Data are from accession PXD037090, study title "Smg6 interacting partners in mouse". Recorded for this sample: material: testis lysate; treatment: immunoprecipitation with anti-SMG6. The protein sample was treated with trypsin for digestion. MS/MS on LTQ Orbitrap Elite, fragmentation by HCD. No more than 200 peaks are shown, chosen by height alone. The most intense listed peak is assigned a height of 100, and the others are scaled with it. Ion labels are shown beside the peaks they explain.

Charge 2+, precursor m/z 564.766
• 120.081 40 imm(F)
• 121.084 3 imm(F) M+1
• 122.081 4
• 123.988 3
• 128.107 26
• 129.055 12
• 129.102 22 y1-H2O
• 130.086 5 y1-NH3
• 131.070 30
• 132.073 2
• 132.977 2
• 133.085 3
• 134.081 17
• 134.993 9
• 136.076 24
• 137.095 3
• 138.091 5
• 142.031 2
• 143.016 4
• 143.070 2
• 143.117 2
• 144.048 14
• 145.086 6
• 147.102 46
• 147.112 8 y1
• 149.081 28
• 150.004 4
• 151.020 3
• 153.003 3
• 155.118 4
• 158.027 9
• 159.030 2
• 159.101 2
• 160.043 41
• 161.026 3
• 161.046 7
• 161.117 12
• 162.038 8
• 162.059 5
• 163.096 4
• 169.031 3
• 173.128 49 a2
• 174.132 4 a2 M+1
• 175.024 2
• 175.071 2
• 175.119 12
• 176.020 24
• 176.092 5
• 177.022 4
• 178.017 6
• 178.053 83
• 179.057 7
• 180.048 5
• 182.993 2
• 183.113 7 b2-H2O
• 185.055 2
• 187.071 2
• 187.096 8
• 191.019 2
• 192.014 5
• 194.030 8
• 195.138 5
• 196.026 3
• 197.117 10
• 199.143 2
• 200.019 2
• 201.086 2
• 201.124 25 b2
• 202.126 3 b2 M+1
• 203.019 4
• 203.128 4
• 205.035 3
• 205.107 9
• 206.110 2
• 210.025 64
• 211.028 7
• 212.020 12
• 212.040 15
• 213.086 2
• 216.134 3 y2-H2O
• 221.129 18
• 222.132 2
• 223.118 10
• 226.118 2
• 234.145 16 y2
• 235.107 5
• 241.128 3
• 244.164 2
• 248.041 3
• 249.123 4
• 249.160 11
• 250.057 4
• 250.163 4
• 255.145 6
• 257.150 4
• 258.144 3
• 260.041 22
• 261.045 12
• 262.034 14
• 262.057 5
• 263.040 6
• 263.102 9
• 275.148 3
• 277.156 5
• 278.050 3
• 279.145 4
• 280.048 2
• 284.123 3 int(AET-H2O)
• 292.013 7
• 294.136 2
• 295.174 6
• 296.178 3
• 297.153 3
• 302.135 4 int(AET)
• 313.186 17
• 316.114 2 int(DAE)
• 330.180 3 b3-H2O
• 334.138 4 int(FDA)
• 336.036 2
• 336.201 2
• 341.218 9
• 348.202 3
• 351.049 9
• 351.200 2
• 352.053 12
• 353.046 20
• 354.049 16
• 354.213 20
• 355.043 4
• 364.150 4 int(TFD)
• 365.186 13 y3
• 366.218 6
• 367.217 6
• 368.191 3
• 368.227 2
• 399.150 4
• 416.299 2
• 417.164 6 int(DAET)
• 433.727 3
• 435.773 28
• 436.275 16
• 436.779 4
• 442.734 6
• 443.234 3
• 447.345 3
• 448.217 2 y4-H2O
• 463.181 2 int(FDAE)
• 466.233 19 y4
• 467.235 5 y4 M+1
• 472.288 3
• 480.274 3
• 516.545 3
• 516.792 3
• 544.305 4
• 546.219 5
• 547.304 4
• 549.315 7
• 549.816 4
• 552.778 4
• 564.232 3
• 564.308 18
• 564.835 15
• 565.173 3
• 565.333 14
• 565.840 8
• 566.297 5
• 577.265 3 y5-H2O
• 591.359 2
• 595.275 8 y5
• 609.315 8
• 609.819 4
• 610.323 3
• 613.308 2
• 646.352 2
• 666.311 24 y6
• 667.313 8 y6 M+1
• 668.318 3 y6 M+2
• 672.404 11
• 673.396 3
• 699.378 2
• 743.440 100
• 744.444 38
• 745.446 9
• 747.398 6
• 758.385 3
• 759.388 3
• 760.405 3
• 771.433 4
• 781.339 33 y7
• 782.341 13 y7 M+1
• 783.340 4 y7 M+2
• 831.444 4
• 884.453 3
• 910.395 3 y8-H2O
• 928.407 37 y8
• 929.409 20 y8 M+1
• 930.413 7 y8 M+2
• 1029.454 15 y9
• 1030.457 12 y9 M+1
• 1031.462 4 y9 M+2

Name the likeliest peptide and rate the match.
VTFDAETMSK
Est. probability: 0.99
Lower-ranked matches: none

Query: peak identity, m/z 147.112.
That peak, m/z 147.112, is y1: the last residue (K), charge 1+.

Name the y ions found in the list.
y1, y2, y3, y4, y5, y6, y7, y8 and y9.